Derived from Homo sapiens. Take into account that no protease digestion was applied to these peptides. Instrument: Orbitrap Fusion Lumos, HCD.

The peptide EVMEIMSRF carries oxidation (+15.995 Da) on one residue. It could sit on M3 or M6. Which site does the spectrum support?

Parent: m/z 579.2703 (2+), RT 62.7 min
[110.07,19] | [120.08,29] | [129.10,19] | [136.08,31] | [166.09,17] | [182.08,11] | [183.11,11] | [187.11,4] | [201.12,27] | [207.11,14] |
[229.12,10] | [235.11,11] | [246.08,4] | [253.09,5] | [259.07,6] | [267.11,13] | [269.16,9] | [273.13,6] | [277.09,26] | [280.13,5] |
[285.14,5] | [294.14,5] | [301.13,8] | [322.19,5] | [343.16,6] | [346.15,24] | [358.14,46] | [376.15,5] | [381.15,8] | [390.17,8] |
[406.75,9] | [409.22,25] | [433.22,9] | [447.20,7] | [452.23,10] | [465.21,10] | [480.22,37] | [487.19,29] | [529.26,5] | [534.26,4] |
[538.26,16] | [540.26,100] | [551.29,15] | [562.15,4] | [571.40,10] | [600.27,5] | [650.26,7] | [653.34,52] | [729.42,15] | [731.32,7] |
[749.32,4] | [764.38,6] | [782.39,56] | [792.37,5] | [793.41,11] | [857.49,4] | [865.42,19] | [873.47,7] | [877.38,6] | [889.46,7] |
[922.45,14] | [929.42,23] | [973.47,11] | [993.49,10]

The modification is located at M3, i.e. EVM(ox)EIMSRF. M3 accounts for y4 at 540.26, y5 at 653.34 and y6 at 782.39, which M6 cannot do.

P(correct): 99%
Explained peaks:
| m/z | ion |
|---|---|
| 120.08 | Imm-F |
| 166.09 | y1 |
| 201.12 | a2 |
| 229.12 | b2 |
| 259.07 | M(ox)E-H2O internal |
| 277.09 | M(ox)E internal |
| 322.19 | y2 |
| 358.14 | b3-H2O |
| 376.15 | b3 |
| 390.17 | M(ox)EI internal |
| 409.22 | y3 |
| 433.22 | y7-CH4SO(2+) |
| 465.21 | y7(2+) |
| 487.19 | b4-H2O |
| 540.26 | y4 |
| 600.27 | b5-H2O |
| 653.34 | y5 |
| 731.32 | b6-H2O |
| 749.32 | b6 |
| 764.38 | y6-H2O |
| 782.39 | y6 |
| 865.42 | y7-CH4SO |
| 929.42 | y7 |